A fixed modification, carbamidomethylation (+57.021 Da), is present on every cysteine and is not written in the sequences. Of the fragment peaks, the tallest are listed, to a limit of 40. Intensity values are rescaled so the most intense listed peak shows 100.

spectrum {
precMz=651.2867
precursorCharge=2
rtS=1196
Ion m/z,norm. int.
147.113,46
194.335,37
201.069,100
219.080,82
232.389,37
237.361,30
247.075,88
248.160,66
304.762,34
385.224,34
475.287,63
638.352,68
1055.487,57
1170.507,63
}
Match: MDSSNEYNITK - firm, 99%
Modifications: none
Chemical formula: C53H84N14O22S
Share of listed intensity explained: 51%
Bonds covered: 5 of 10
Measured neutral mass: 1300.559 Da
Order not fixed by the main ion series: M1-D2, S3-E6, N8-I9
Explained peaks: 147.11 y1; 219.08 a2; 247.08 b2; 248.16 y2; 475.29 y4; 638.35 y5

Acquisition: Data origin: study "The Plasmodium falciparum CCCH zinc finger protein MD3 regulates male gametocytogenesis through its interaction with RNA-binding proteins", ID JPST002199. The sample: organism: Plasmodium falciparum. Peptides were produced with trypsin as the protease. Fragmentation method: HCD.